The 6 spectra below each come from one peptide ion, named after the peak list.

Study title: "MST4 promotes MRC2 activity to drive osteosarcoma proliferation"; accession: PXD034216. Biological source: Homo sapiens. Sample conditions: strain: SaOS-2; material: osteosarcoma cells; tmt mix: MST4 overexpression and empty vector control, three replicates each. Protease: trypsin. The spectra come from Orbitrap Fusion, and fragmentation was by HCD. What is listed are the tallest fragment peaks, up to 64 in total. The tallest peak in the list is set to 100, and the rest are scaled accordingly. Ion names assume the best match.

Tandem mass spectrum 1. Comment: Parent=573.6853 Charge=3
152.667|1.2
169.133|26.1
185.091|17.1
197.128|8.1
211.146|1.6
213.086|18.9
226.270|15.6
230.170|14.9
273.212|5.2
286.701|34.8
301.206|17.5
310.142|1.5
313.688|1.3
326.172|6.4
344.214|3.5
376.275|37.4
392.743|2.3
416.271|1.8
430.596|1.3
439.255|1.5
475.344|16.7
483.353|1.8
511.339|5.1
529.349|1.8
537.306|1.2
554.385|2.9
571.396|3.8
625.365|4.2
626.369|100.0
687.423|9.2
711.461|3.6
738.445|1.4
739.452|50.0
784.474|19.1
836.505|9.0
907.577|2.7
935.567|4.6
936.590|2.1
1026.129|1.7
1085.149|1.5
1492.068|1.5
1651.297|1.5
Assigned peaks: 376.28 [y1] | 475.34 [y2] | 286.70 [y3++] | 687.42 [y4] | 344.21 [y4++] | 784.47 [y5] | 392.74 [y5++] | 301.21 [b1] | 511.34 [b3] | 626.37 [b4] | 739.45 [b5] | 836.51 [b6] | 935.57 [b7] | 554.39 [y3-H2O] | 273.21 [a1] | 483.35 [a3] | 711.46 [a5] | 907.58 [a7] | 169.13 [int PV-CO] | 185.09 [int PD-CO] | 197.13 [int PV] | 211.15 [int PL] | 213.09 [int PD] | 326.17 [int PLD] | 439.26 [int PLDI] | 230.17 [intact tag]
Possible sequences:
* (tmt)-APLDIPVPDPVK(tmt)	confident, 99%
PTMs: a TMT 6/10/11-plex tag on the N-terminus and a TMT 6/10/11-plex tag on K12
Calculated monoisotopic mass: 1718.0384 Da
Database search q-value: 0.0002

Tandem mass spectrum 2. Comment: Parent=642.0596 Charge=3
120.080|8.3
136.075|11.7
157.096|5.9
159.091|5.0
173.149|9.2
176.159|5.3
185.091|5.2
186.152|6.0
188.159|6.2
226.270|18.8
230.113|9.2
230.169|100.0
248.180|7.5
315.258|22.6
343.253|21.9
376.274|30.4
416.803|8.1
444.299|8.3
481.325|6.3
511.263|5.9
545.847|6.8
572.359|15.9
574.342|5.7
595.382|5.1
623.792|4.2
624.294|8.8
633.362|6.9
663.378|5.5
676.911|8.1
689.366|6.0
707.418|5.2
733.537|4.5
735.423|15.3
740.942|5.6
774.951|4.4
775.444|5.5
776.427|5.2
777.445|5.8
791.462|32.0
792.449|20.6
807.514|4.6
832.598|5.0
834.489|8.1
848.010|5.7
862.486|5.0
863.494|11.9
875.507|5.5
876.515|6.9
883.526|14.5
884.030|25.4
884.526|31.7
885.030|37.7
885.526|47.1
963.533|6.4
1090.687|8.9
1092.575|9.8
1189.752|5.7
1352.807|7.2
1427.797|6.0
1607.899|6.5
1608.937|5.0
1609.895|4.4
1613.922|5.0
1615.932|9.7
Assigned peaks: 376.27 [y1] | 733.54 [y2] | 832.60 [y3] | 416.80 [y3++] | 481.33 [y4++] | 1090.69 [y5] | 545.85 [y5++] | 1189.75 [y6] | 595.38 [y6++] | 1352.81 [y7] | 676.91 [y7++] | 740.94 [y8++] | 791.46 [y9++] | 343.25 [b1] | 444.30 [b2] | 572.36 [b3] | 735.42 [b4] | 834.49 [b5] | 963.53 [b6] | 1092.58 [b7] | 774.95 [b9++] | 315.26 [a1] | 136.08 [imm(Y)] | 230.17 [intact tag]
Possible sequences:
* (tmt)-ITQYVEEVK(tmt)K(tmt)	confident, 99%
PTMs: a TMT 6/10/11-plex tag on the N-terminus, a TMT 6/10/11-plex tag on K9 and a TMT 6/10/11-plex tag on K10
Calculated monoisotopic mass: 1923.1649 Da
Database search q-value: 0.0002

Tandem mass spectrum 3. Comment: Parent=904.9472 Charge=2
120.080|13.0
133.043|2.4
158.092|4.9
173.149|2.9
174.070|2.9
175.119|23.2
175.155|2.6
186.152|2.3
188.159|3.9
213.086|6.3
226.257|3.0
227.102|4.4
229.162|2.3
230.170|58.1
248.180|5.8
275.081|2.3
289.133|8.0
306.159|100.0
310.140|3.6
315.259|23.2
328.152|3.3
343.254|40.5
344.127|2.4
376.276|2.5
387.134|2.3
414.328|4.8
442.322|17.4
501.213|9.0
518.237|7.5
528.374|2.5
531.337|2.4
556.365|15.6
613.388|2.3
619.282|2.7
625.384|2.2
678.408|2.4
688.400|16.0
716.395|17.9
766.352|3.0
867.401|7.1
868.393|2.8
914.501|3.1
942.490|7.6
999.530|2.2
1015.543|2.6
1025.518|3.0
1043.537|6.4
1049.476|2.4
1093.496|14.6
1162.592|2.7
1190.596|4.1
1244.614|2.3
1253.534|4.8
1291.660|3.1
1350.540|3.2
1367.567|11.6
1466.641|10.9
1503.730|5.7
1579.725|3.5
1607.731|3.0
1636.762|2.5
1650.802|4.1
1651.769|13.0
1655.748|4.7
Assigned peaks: 175.12 [y1] | 306.16 [y2] | 518.24 [y4] | 619.28 [y5] | 766.35 [y6] | 867.40 [y7] | 1093.50 [y9] | 1253.53 [y10] | 1367.57 [y11] | 1466.64 [y12] | 343.25 [b1] | 442.32 [b2] | 556.37 [b3] | 716.40 [b4] | 942.49 [b6] | 1043.54 [b7] | 1190.60 [b8] | 1291.66 [b9] | 1503.73 [b11] | 158.09 [y1-NH3] | 289.13 [y2-NH3] | 501.21 [y4-NH3] | 1350.54 [y11-NH3] | 1025.52 [b7-H2O] | 315.26 [a1] | 414.33 [a2] | 528.37 [a3] | 688.40 [a4] | 914.50 [a6] | 1015.54 [a7] | 213.09 [int PD] | 227.10 [int PE] | 275.08 [int NC(cam)] | 310.14 [int PET-H2O] | 328.15 [int PET] | 344.13 [int PDM] | 387.13 [int C(cam)PE] | 120.08 [imm(F)] | 133.04 [imm(C(cam))] | 230.17 [intact tag]
Possible sequences:
* (tmt)-LVNC(cam)PETFTPDMR	confident, 99%
PTMs: a TMT 6/10/11-plex tag on the N-terminus and carbamidomethylation on C4
Calculated monoisotopic mass: 1807.8800 Da
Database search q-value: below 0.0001

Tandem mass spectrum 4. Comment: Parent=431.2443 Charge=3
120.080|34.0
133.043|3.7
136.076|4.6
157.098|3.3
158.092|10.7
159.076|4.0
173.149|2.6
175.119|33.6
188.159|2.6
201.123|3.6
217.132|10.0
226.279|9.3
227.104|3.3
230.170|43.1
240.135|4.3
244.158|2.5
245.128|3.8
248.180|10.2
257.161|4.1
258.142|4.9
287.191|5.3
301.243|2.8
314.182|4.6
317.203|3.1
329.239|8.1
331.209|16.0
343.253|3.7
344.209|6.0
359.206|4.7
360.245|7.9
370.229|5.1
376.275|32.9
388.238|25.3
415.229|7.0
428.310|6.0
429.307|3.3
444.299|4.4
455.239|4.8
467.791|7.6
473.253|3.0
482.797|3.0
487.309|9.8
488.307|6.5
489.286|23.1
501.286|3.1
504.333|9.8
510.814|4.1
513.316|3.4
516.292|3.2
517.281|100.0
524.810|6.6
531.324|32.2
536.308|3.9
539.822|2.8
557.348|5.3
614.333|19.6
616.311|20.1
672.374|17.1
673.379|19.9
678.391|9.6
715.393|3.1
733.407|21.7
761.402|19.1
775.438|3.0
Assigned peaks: 175.12 [y1] | 331.21 [y3] | 531.32 [y5] | 678.39 [y6] | 775.44 [y7] | 287.19 [b1] | 388.24 [b2] | 517.28 [b3] | 614.33 [b4] | 761.40 [b5] | 158.09 [y1-NH3] | 257.16 [y2-NH3] | 314.18 [y3-NH3] | 415.23 [y4-NH3] | 513.32 [y5-H2O] | 370.23 [b2-H2O] | 360.25 [a2] | 489.29 [a3] | 733.41 [a5] | 157.10 [int GV] | 159.08 [int TG] | 201.12 [int VT] | 217.13 [int PF-CO] | 227.10 [int EP] | 240.14 [int VTG-H2O] | 245.13 [int PF] | 258.14 [int VTG] | 120.08 [imm(F)] | 230.17 [intact tag]
Possible sequences:
* (tmt)-GTEPFVTGVR	confident, 99%
PTMs: a TMT 6/10/11-plex tag on the N-terminus
Calculated monoisotopic mass: 1290.7135 Da
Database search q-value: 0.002

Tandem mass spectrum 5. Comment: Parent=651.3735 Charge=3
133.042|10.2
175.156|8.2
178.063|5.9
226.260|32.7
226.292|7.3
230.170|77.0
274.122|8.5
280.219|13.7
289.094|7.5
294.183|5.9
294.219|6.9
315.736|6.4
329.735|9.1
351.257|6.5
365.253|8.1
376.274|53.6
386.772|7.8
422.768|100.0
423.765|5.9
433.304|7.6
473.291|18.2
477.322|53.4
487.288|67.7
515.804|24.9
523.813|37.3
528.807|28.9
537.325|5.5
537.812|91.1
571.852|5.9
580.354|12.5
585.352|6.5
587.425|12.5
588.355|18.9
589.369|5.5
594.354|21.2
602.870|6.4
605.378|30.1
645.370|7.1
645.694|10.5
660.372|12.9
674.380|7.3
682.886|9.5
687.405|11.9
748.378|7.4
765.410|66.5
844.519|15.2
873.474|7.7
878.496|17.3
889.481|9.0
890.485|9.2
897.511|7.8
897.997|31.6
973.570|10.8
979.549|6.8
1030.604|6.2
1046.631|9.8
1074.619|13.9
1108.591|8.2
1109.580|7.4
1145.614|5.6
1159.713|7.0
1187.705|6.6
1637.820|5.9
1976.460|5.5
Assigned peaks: 376.27 [y1] | 477.32 [y2] | 605.38 [y3] | 765.41 [y4] | 878.50 [y5] | 979.55 [y6] | 1108.59 [y7] | 587.43 [b1] | 294.22 [b1++] | 329.74 [b2++] | 365.25 [b3++] | 844.52 [b4] | 422.77 [b4++] | 973.57 [b5] | 487.29 [b5++] | 1074.62 [b6] | 537.81 [b6++] | 1187.71 [b7] | 594.35 [b7++] | 674.38 [b8++] | 588.36 [y3-NH3] | 748.38 [y4-NH3] | 528.81 [b6-H2O++] | 585.35 [b7-H2O++] | 1159.71 [a7] | 645.37 [prec-H2O+++] | 645.69 [prec-NH3+++] | 274.12 [int LC(cam)] | 289.09 [int C(cam)Q] | 133.04 [imm(C(cam))] | 230.17 [intact tag]
Possible sequences:
* (tmt)-K(tmt)AADETLC(cam)QTK(tmt)	confident, 99%
PTMs: a TMT 6/10/11-plex tag on the N-terminus, a TMT 6/10/11-plex tag on K1, carbamidomethylation on C8 and a TMT 6/10/11-plex tag on K11
Calculated monoisotopic mass: 1951.1017 Da
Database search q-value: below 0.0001

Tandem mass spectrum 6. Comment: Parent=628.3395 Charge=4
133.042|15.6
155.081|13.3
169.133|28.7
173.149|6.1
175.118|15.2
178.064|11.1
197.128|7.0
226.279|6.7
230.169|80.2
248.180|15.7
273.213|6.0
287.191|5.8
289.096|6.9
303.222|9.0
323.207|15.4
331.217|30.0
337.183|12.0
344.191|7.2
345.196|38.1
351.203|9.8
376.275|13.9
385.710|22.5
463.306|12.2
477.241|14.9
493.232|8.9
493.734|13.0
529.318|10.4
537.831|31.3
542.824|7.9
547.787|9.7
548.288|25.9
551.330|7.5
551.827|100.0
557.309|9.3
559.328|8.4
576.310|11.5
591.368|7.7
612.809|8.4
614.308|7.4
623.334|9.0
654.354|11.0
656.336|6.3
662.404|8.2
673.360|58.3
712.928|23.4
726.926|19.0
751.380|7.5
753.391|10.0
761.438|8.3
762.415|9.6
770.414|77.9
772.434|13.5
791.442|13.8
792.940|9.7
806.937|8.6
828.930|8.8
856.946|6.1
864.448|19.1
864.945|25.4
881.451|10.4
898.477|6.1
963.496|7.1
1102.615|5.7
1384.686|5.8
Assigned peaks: 175.12 [y1] | 477.24 [y4] | 576.31 [y5] | 673.36 [y6] | 337.18 [y6++] | 770.41 [y7] | 385.71 [y7++] | 898.48 [y8] | 331.22 [b1] | 557.31 [b3] | 551.83 [b6++] | 726.93 [b10++] | 806.94 [b11++] | 753.39 [y7-NH3] | 881.45 [y8-NH3] | 542.82 [b6-H2O++] | 303.22 [a1] | 529.32 [a3] | 155.08 [int PG] | 169.13 [int PV-CO] | 197.13 [int PV] | 289.10 [int C(cam)Q] | 351.20 [int PGPV] | 772.43 [int PESTK(tmt)] | 133.04 [imm(C(cam))] | 230.17 [intact tag]
Possible sequences:
* (tmt)-TPESTK(tmt)PGPVC(cam)QPPVSQSR	confident, 99%
PTMs: a TMT 6/10/11-plex tag on the N-terminus, a TMT 6/10/11-plex tag on K6 and carbamidomethylation on C11
Calculated monoisotopic mass: 2509.3365 Da
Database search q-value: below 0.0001